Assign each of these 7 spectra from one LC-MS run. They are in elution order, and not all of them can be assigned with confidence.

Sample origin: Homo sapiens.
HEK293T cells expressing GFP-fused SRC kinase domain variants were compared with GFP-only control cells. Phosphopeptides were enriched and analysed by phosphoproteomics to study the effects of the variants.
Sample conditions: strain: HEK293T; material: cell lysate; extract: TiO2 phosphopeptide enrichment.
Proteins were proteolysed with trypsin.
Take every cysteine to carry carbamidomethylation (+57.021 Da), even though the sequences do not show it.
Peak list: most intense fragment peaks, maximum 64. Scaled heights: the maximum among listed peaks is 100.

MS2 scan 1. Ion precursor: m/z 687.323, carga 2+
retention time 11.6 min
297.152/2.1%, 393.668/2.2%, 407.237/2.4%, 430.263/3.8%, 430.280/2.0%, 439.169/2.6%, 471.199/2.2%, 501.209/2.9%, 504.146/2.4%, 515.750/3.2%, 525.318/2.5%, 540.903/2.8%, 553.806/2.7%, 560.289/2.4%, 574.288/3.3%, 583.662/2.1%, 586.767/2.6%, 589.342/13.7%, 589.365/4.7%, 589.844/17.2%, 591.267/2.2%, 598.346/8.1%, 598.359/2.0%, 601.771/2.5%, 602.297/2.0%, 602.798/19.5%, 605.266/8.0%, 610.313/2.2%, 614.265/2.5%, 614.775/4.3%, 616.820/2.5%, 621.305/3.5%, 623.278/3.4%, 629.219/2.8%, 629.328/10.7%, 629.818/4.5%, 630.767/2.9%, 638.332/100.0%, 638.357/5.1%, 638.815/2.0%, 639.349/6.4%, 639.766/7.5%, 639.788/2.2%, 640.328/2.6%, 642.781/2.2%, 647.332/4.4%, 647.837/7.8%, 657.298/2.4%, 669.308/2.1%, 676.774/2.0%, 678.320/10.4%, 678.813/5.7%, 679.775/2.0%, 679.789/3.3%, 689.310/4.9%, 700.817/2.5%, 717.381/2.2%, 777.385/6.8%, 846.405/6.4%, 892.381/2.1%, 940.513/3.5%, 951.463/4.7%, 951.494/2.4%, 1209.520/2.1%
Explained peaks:
mz,ion
638.332,precursor-H3PO4++
678.320,precursor-H2O++
605.266,b10-H2O++
777.385,b6+
846.405,b7-H3PO4+
678.813,precursor-NH3++
951.463,y8+
430.263,y4+
515.750,b9-H3PO4++
614.265,b10++
1209.520,b10-H2O+
Peptide: VRS(+79.97)PTRS(+79.97)PSVK, very likely

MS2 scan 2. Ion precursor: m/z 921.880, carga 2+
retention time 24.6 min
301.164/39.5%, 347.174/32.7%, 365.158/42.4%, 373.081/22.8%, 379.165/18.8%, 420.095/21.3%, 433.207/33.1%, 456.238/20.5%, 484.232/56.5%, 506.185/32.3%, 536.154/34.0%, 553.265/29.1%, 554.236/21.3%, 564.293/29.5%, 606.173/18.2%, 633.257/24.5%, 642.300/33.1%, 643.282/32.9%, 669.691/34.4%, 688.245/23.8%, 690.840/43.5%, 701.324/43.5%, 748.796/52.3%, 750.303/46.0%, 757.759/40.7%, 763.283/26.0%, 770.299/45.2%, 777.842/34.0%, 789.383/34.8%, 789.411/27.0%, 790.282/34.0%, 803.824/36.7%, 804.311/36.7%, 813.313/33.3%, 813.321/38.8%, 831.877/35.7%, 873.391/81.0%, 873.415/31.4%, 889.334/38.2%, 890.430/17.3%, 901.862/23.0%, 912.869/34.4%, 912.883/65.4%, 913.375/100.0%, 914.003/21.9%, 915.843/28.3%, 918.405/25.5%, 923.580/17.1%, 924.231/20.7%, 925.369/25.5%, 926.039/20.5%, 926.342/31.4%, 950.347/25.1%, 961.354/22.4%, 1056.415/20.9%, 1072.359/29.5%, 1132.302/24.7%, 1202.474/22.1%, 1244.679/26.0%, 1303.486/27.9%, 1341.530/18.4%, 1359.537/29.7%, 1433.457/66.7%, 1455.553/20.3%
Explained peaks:
mz,ion
913.375,precursor-NH3++
484.232,b4+
748.796,y11++
803.824,y12-H2O++
804.311,y12-NH3++
789.383,b7+
912.869,precursor-H2O++
642.300,b6+
347.174,b3+
1359.537,y10+
553.265,y4+
918.405,b8+
456.238,a4+
379.165,internal-YSQ
1341.530,y10-H2O+
Peptide: FAQHGTFEY(+79.97)EYSQR, likely; FAQHGTFEYEY(+79.97)SQR, long shot

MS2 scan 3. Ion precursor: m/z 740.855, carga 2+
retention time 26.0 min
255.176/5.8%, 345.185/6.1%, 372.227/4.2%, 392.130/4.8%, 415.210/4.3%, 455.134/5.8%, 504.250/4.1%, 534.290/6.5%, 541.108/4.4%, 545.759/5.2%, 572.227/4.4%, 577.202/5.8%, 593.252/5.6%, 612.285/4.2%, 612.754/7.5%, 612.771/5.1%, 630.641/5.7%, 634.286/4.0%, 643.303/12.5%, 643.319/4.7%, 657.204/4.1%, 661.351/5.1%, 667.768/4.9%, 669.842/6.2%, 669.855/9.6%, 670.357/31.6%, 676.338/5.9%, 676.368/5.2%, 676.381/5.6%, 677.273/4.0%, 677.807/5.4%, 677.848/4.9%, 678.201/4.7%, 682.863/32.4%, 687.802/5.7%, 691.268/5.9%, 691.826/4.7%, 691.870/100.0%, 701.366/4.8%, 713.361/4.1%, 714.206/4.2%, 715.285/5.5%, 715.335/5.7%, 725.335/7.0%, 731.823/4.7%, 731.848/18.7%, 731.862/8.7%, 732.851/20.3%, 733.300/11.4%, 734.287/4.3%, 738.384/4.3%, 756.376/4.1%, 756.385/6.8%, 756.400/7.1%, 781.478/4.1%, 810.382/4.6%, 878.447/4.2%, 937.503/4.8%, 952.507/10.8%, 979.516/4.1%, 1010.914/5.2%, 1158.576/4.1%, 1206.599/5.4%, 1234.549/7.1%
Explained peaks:
mz,ion
691.870,precursor-H3PO4++
731.848,precursor-H2O++
643.303,b5+
952.507,b8+
756.385,b6+
676.338,y11++
Peptide: EIREDLPVNTS(+79.97)K, toss-up; EIREDLPVNT(+79.97)SK, long shot

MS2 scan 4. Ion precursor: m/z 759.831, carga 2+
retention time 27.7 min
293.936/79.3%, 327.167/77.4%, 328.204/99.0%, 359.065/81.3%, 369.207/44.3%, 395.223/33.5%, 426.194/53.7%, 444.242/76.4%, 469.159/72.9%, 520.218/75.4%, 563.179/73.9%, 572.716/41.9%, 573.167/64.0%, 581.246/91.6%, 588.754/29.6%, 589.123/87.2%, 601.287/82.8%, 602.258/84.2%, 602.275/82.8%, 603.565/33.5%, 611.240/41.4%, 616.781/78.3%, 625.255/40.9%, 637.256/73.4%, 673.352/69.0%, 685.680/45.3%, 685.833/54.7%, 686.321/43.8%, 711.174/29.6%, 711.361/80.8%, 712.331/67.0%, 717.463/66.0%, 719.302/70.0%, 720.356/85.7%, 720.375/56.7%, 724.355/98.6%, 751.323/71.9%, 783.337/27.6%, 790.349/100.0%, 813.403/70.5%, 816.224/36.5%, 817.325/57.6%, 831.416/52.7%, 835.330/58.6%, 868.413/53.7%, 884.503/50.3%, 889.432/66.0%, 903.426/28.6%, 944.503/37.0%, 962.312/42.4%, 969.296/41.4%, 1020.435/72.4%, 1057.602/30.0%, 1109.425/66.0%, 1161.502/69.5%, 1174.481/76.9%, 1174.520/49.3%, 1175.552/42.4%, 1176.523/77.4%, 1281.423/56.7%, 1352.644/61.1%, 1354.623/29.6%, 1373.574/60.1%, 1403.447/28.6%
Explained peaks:
mz,ion
327.167,b3-H2O+
1174.481,y8+
444.242,b4+
751.323,precursor-NH3++
719.302,y5+
962.312,y6+
572.716,b8++
783.337,b6-NH3+
Peptide: KSEVLY(+79.97)Y(+79.97)TVEK, very likely

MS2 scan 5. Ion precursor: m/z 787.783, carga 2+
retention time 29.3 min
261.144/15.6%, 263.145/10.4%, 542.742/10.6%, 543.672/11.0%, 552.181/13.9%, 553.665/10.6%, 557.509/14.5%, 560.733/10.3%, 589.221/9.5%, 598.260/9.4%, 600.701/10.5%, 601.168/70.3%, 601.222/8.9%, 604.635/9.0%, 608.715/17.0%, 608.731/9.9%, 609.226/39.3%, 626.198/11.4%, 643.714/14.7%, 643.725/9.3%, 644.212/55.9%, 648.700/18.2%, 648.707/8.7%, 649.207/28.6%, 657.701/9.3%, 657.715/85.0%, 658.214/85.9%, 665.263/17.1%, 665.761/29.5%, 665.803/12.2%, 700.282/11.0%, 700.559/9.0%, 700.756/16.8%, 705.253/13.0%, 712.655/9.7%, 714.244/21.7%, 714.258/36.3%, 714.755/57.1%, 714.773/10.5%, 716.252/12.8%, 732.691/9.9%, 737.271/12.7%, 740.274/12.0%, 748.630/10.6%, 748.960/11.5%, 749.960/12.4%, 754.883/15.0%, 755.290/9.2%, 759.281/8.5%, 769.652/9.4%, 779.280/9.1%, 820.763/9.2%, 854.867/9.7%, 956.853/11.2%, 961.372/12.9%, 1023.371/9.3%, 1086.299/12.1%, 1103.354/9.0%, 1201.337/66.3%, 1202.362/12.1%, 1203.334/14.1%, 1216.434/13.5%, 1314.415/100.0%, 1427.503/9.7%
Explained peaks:
mz,ion
1314.415,b11+
658.214,b11++ M+1
657.715,b11++
601.168,b10++
1201.337,b10+
714.755,b12++ M+1
714.258,b12++
665.263,b12-H3PO4++
261.144,y2+
552.181,b10-H3PO4++
1216.434,b11-H3PO4+
705.253,b12-H2O++
1086.299,b9+
608.731,b11-H3PO4++
1427.503,b12+
779.280,precursor-NH3++
1103.354,b10-H3PO4+
648.707,b11-H2O++
Peptide: SGYHDDS(+79.97)DEDLLE, toss-up; S(+79.97)GYHDDSDEDLLE, toss-up

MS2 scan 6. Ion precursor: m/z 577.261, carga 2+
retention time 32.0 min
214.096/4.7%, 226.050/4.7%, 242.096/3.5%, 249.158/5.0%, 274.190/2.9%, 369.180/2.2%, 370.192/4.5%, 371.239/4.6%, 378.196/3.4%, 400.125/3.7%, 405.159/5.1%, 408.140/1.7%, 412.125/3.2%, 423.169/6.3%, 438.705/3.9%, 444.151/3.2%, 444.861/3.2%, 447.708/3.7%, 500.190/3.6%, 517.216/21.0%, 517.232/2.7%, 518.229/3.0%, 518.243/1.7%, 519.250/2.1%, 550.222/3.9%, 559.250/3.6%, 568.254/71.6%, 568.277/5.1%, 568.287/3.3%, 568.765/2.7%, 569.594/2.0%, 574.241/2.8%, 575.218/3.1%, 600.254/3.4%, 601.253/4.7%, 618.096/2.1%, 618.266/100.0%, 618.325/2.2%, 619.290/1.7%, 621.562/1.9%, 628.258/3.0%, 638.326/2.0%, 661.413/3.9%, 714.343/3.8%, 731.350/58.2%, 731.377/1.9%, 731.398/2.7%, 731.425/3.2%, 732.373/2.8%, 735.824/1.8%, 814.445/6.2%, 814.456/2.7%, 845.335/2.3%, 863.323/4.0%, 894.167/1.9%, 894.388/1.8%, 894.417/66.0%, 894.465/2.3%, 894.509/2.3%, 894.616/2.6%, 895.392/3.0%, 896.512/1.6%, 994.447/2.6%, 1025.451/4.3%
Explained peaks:
mz,ion
618.266,y4+
568.254,precursor-H2O++
894.417,y6+
731.350,y5+
517.216,y3+
423.169,b3+
405.159,b3-H2O+
1025.451,y7+
438.705,y6-H2O++
447.708,y6++
500.190,y3-NH3+
242.096,b2-H2O+
600.254,y4-H2O+
444.151,internal-TY(+79.97)V
274.190,y2+
518.243,b4-H2O+
619.290,b5-H2O+
Peptide: QMYITY(+79.97)VR, near certain

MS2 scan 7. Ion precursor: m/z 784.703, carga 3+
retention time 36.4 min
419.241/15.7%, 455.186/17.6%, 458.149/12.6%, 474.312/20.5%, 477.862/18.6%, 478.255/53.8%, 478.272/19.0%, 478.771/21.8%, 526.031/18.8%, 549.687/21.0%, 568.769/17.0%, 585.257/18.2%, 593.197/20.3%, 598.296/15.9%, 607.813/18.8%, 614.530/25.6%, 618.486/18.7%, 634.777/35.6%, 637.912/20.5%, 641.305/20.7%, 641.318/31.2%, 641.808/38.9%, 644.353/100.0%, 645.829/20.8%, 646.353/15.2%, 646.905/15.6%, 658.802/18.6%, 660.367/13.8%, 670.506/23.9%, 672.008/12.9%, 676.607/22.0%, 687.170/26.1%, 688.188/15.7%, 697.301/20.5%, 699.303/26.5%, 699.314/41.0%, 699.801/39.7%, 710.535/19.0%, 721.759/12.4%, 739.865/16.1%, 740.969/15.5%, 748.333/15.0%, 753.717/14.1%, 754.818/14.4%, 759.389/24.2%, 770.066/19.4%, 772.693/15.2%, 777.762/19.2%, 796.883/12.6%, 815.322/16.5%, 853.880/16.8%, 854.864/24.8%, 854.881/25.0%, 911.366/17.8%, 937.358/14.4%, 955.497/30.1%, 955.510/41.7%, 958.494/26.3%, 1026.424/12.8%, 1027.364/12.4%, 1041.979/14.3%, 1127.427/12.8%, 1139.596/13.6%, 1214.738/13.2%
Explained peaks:
mz,ion
644.353,y5+
478.255,y8++
699.801,b12++ M+1
634.777,b11++
955.497,y8+
699.303,b12++
854.881,b15++
759.389,y6+
598.296,y10-H2O++
419.241,y3+
Peptide: TGLS(+79.97)IRSSQEEEPVDPQLMR, long shot; TGLSIRSS(+79.97)QEEEPVDPQLMR, long shot; T(+79.97)GLSIRSSQEEEPVDPQLMR, long shot; TGLSIRS(+79.97)SQEEEPVDPQLMR, long shot